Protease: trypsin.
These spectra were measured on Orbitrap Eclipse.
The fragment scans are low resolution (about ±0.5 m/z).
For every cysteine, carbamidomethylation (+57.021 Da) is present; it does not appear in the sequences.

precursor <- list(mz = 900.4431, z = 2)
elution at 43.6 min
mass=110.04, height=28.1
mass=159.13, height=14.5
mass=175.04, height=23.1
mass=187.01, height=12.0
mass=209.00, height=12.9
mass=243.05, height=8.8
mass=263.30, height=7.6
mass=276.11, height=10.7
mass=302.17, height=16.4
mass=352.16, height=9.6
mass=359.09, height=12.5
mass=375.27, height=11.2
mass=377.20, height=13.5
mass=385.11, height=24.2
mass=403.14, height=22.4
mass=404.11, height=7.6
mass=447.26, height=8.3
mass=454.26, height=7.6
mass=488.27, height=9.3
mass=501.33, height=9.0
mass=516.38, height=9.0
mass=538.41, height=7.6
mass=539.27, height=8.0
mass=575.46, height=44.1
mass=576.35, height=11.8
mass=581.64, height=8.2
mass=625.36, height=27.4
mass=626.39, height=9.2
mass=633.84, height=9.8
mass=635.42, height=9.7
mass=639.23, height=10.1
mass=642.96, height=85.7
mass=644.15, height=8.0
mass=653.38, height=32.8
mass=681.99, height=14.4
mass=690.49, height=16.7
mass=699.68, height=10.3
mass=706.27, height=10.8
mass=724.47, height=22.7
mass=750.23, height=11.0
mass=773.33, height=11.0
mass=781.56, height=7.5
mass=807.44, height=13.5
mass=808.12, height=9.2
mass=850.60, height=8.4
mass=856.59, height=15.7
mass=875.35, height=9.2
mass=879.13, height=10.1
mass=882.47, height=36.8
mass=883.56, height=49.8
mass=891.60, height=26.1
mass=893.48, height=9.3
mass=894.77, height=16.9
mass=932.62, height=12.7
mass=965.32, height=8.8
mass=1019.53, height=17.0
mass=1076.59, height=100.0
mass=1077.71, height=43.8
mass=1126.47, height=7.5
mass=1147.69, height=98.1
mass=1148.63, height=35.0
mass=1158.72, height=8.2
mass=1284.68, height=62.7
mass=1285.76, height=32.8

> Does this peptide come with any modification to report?
No, there is none to report.

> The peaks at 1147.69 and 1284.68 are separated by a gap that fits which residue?
Here the gap is 136.99, a match for histidine (H) with its residue mass of 137.06.

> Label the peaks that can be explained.
175.04 is y1; 375.27 is y3; 575.46 is y5; 690.49 is y6; 932.62 is y8; 1019.53 is y9; 1076.59 is y10; 1147.69 is y11; 1284.68 is y12; 642.96 is y12 2+; 699.68 is y13 2+; 750.23 is y14 2+; 807.44 is y15 2+; 187.01 is b2; 302.17 is b3; 403.14 is b4; 516.38 is b5; 653.38 is b6; 724.47 is b7; 781.56 is b8; 385.11 is b4-H2O; 635.42 is b6-H2O; 706.27 is b7-H2O; 850.60 is b9-H2O; 159.13 is a2; 488.27 is a5; 625.36 is a6; 891.60 is parent-H2O 2+; 110.04 is Imm-H; 404.11 is b4 M+1; 576.35 is y5 M+1; 1077.71 is y10 M+1; 1148.63 is y11 M+1; 1285.76 is y12 M+1

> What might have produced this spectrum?
SVDTLHAGSELDAETVR (very high)